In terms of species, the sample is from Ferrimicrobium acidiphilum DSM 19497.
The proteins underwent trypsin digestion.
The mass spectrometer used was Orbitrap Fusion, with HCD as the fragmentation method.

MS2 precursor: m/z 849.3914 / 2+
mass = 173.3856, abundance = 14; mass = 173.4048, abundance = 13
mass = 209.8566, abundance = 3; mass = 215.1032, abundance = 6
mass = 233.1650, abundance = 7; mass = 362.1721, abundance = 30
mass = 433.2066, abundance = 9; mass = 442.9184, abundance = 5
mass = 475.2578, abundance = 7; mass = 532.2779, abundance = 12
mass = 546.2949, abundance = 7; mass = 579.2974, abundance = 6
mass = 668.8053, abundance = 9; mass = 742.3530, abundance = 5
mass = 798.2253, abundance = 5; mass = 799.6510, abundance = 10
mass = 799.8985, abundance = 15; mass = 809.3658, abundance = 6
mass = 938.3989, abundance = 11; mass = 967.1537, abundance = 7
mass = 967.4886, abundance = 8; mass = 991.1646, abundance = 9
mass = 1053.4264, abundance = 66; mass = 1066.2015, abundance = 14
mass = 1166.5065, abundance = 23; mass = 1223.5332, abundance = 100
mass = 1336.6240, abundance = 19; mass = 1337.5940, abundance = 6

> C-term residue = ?
Lysine, i.e. K.

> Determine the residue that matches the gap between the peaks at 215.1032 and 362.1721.
Difference 147.0689, in line with phenylalanine (F) (residue mass 147.0684).

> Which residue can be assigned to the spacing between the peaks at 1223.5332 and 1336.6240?
Gap of 113.0908 observed, consistent with residue mass 113.0841 for leucine or isoleucine (L/I).

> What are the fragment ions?
- 215.1032: b2
- 362.1721: b3
- 433.2066: int(DFLG)
- 475.2578: b4
- 532.2779: b5
- 579.2974: y5
- 668.8053: y12++
- 742.3530: y13++
- 938.3989: y8
- 1053.4264: y9
- 1166.5065: y10
- 1223.5332: y11
- 1336.6240: y12

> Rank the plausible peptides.
VDFLGIDEN[Deamidated]DTETTK, very likely, 95%

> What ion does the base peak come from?
The peak at m/z 1223.5332 is assigned to y11, which represents the last 11 residues (GIDENDTETTK), charge 1+.

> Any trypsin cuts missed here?
None were missed.